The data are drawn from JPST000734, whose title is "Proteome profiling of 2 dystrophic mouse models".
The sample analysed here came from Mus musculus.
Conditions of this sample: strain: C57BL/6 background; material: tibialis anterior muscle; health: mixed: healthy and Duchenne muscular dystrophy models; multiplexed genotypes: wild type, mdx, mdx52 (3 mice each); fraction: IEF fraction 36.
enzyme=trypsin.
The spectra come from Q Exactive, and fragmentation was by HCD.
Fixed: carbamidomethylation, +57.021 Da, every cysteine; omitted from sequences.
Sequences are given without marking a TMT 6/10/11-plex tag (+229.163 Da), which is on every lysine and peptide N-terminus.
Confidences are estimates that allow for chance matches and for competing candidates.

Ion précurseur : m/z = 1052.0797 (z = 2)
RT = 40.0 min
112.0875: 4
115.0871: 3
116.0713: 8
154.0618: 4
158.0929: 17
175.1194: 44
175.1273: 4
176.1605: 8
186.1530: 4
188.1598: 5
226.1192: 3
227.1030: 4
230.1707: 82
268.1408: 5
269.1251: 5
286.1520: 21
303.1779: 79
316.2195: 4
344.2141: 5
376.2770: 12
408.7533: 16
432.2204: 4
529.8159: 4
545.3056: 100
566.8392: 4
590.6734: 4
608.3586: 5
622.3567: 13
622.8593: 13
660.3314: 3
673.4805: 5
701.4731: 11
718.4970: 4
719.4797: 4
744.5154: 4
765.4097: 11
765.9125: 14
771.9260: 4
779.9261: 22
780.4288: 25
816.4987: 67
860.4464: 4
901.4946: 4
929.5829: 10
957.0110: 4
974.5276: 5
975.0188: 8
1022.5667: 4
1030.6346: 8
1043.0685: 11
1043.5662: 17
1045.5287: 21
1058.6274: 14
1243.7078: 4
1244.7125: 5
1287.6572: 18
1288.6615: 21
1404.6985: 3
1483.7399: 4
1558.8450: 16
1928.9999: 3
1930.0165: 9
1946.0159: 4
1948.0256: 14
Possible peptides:
* NKDLEGQLSDLEQR, probability 99%
Precursor mass error: +3.6 ppm
Cleavages seen: 11 of 13
Protein: Homer protein homolog 1 (Homer1, Q9Z2Y3)
Observed mass: 2102.145 Da
Peak identities:
ion	m/z
Imm-R-17	112.0875
y1-17	158.0929
y1	175.1194
whole tag	230.1707
y2-17	286.1520
y2	303.1779
a1	316.2195
b1	344.2141
y3	432.2204
y4	545.3056
b7^2+	622.3567
b7^2+ M+1	622.8593
y5	660.3314
a2	673.4805
b2	701.4731
b10^2+	779.9261
b10^2+ M+1	780.4288
b3	816.4987
y7	860.4464
b4	929.5829
a5	1030.6346
prec-18^2+	1043.0685
prec-17^2+	1043.5662
y9	1045.5287
b5	1058.6274
b7	1243.7078
b7 M+1	1244.7125
y11	1287.6572
y11 M+1	1288.6615
b10	1558.8450